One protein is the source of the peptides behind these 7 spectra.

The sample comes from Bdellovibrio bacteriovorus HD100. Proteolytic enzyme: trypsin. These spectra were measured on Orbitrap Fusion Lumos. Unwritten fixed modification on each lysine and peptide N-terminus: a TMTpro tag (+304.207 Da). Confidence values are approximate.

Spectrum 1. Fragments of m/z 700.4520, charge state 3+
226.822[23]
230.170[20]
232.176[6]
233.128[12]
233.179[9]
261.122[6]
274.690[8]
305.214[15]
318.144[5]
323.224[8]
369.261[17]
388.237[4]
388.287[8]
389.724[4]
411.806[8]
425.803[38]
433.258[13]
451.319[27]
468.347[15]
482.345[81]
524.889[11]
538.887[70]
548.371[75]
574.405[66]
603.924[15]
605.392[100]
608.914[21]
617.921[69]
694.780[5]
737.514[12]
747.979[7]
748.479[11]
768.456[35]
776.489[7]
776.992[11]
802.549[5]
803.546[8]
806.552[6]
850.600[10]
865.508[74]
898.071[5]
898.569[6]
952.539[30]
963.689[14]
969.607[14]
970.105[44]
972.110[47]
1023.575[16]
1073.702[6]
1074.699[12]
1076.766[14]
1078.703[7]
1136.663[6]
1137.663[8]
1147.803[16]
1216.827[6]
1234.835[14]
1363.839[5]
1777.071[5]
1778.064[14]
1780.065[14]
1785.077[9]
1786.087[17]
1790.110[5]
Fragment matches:
* 451.319 = y1
* 548.371 = y2
* 274.690 = y2^2
* 605.392 = y3
* 768.456 = y4
* 865.508 = y5
* 433.258 = y5^2
* 952.539 = y6
* 1023.575 = y7
* 1136.663 = y8
* 737.514 = b1
* 369.261 = b1^2
* 850.600 = b2
* 425.803 = b2^2
* 963.689 = b3
* 482.345 = b3^2
* 1076.766 = b4
* 538.887 = b4^2
* 1147.803 = b5
* 574.405 = b5^2
* 1234.835 = b6
* 617.921 = b6^2
* 747.979 = b8^2
* 776.489 = b9^2
* 1216.827 = b6-H2O
* 608.914 = b6-H2O^2
* 694.780 = p-NH3^3
* 233.128 = int. PY-CO
* 261.122 = int. PY
* 318.144 = int. PYG
* 305.214 = intact tag
* 748.479 = b8^2+i
* 776.992 = b9^2+i
* 1137.663 = y8+i
Possible sequences:
#1 KLLLASPYGPK | secure, 99%

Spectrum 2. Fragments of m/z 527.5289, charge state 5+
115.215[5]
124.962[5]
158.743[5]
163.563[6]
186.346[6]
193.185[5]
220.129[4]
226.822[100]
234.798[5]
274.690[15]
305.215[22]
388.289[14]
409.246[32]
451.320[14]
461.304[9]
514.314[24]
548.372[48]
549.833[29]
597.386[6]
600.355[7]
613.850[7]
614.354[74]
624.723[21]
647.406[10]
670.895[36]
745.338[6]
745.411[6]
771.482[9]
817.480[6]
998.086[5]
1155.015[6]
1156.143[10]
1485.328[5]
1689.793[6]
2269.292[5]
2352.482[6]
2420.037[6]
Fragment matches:
* 451.320 = y1
* 548.372 = y2
* 274.690 = y2^2
* 817.480 = b4
* 409.246 = b4^2
* 514.314 = b6^2
* 549.833 = b7^2
* 614.354 = b8^2
* 670.895 = b9^2
* 624.723 = b11^3
* 647.406 = int. KVD
* 305.215 = intact tag
Possible sequences:
#1 RLQDPLAELVKVDPK | secure, 99%

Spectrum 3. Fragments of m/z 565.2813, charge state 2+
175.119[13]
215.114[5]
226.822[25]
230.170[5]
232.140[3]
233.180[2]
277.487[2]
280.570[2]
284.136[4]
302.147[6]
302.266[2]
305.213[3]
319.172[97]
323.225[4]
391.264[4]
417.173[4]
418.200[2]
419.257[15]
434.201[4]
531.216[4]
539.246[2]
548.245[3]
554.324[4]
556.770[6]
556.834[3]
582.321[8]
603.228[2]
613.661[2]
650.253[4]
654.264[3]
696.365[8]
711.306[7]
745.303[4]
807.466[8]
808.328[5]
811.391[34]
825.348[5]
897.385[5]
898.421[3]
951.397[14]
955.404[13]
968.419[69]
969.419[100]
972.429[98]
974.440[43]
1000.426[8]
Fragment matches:
* 175.119 = y1
* 232.140 = y2
* 319.172 = y3
* 434.201 = y4
* 548.245 = y5
* 711.306 = y6
* 419.257 = b1
* 582.321 = b2
* 696.365 = b3
* 811.391 = b4
* 898.421 = b5
* 215.114 = y2-NH3
* 302.147 = y3-NH3
* 417.173 = y4-NH3
* 531.216 = y5-NH3
* 391.264 = a1
* 554.324 = a2
* 556.770 = p-NH3^2
* 305.213 = intact tag
Possible sequences:
#1 NYNDSGR | secure, 99%

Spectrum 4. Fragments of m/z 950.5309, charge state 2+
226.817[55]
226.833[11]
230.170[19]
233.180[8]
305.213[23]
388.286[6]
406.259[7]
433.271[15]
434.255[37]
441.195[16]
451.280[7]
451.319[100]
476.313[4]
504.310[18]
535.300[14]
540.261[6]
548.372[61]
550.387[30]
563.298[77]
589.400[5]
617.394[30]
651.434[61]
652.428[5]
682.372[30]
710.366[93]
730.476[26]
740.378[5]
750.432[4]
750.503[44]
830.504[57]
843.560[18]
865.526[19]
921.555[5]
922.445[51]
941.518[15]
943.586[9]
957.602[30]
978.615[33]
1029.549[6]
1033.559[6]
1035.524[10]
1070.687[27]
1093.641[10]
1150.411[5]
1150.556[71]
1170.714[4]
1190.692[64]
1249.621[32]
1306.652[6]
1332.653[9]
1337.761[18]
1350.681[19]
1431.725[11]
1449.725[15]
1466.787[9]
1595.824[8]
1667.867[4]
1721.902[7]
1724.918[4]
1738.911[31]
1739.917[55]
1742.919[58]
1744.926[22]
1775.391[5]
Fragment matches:
* 451.319 = y1
* 550.387 = y2
* 651.434 = y3
* 750.503 = y4
* 865.526 = y5
* 433.271 = y5^2
* 978.615 = y6
* 1093.641 = y7
* 1190.692 = y8
* 1337.761 = y9
* 434.255 = b1
* 563.298 = b2
* 710.366 = b3
* 922.445 = b5
* 1035.524 = b6
* 1150.556 = b7
* 1249.621 = b8
* 1350.681 = b9
* 1332.653 = b9-H2O
* 1431.725 = b10-H2O
* 406.259 = a1
* 535.300 = a2
* 682.372 = a3
* 941.518 = p-H2O^2
* 441.195 = int. PDLD
* 540.261 = int. PDLDV
* 305.213 = intact tag
Possible sequences:
#1 EEFPDLDVTVK | secure, 99%
Likely co-fragmented peptide: QALILNLPGQPK [z=2] - b2 504.310, y2 548.372, b3 617.394, b4 730.476, y5 830.504, b5 843.560, y6 943.586, b6 957.602, b7 1070.687, y8 1170.714

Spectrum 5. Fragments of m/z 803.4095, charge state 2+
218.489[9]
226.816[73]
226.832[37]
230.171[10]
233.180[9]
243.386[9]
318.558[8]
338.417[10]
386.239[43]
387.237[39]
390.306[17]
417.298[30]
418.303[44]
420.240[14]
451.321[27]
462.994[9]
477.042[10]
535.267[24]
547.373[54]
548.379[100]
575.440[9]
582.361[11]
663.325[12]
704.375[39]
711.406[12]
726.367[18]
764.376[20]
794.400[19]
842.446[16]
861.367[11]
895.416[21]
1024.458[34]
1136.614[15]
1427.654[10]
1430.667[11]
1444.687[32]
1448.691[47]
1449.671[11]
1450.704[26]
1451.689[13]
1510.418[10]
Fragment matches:
* 451.321 = y1
* 582.361 = y2
* 711.406 = y3
* 842.446 = y4
* 420.240 = b1
* 535.267 = b2
* 663.325 = b3
* 764.376 = b4
* 895.416 = b5
* 1024.458 = b6
* 794.400 = p-H2O^2
Possible sequences:
#1 DDQTMEMK | secure, 99%

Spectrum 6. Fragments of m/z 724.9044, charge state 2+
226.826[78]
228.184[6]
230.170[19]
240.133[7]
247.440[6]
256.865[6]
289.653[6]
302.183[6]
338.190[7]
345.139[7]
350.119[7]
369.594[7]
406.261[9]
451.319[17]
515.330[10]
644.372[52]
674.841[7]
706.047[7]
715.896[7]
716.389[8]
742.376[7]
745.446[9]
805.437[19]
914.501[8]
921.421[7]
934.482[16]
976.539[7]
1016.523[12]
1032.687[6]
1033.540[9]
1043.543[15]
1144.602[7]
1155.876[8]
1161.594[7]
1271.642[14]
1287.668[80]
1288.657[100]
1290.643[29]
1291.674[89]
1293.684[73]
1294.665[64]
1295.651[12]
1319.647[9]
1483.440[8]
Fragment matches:
* 515.330 = y4
* 644.372 = y5
* 1043.543 = y9
* 406.261 = b1
* 805.437 = b5
* 934.482 = b6
* 1033.540 = b7
* 1161.594 = b8
* 742.376 = y6-NH3
* 1016.523 = b7-NH3
* 715.896 = p-H2O^2
* 716.389 = p-NH3^2
Possible sequences:
#1 TGNLDEVQIR | secure, 99%

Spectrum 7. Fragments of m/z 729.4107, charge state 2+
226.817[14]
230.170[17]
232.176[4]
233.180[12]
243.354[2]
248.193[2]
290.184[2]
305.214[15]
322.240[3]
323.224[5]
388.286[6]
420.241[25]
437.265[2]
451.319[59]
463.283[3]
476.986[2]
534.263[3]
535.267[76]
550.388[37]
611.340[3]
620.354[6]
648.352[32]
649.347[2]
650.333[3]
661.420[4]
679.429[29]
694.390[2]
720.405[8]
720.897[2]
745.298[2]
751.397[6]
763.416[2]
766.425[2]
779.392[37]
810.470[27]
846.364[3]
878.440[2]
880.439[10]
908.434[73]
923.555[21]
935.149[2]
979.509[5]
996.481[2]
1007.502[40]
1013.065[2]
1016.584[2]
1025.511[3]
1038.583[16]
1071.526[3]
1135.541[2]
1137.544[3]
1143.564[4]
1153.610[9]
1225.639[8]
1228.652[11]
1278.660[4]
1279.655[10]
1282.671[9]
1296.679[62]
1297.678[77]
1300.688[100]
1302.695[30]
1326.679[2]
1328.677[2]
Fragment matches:
* 451.319 = y1
* 550.388 = y2
* 679.429 = y3
* 810.470 = y4
* 923.555 = y5
* 1038.583 = y6
* 420.241 = b1
* 535.267 = b2
* 648.352 = b3
* 779.392 = b4
* 908.434 = b5
* 1007.502 = b6
* 661.420 = y3-H2O
* 620.354 = a3
* 751.397 = a4
* 880.439 = a5
* 979.509 = a6
* 720.405 = p-H2O^2
* 720.897 = p-NH3^2
* 305.214 = intact tag
Possible sequences:
#1 DDIMEVK | secure, 99%

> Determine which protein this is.
S1 motif domain-containing protein (Bd0954, Q6MPA5).

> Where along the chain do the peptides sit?
TGNLDEVQIR (45-54), DDQTMEMK (140-147), NYNDSGR (189-195), KLLLASPYGPK (317-327), EEFPDLDVTVK (431-441), RLQDPLAELVKVDPK (449-463), DDIMEVK (638-644).

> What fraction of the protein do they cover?
The protein has 780 residues and they cover 69 of them (9%).